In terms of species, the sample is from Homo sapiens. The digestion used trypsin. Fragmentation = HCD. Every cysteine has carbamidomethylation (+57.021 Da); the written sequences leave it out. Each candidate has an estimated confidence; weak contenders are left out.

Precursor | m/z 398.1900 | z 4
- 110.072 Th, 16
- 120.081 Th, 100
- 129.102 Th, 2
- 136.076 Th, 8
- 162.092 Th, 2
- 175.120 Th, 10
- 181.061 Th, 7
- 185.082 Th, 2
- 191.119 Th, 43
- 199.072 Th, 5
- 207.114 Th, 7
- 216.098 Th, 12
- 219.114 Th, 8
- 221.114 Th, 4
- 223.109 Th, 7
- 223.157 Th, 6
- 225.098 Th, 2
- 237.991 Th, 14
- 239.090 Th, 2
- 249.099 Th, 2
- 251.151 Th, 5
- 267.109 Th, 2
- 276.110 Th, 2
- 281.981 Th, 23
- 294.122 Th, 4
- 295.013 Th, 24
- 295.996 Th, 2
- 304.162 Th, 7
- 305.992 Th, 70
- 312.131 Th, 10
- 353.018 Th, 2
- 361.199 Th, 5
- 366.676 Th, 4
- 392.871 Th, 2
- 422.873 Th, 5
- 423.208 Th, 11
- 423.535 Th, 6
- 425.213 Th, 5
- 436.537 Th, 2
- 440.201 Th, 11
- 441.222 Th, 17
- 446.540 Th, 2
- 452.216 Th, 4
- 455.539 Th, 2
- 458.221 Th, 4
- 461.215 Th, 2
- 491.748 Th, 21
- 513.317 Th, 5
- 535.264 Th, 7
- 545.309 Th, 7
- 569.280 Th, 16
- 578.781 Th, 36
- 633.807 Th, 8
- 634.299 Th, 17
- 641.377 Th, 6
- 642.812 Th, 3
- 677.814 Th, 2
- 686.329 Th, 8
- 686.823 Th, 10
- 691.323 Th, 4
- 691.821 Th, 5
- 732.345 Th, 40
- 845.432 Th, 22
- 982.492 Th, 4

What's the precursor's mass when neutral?
In daltons, 1588.731, from (m/z − 1.00728) × 4.

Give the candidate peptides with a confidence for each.
AFSQSSHLYQHQ(deam)R
Conf.: 0.90

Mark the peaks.
110.072  imm H
120.081  imm F
136.076  imm Y
175.120  y(1)
191.119  a(2)
216.098  int(SQ)
219.114  b(2)
221.114  y(3)++
223.157  int(HL-CO)
225.098  int(SH)
251.151  int(HL)
267.109  int(HQ(deam))
294.122  int(SSH-H2O)
304.162  y(2)
312.131  int(SSH)
366.676  y(5)++
423.208  y(3)-H2O
425.213  int(SSHL)
441.222  y(3)
491.748  y(7)++
535.264  y(8)++
569.280  y(4)
578.781  y(9)++
633.807  y(10)-H2O++
634.299  y(10)-NH3++
642.812  y(10)++
677.814  y(11)-NH3++
686.329  y(11)++
732.345  y(5)
845.432  y(6)
982.492  y(7)

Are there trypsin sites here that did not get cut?
None present.

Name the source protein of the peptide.
Zinc finger protein 3 (ZNF3, P17036), residues 348 to 360.

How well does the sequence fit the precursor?
The error is -4.6 ppm, given a calculated m/z of 398.1918.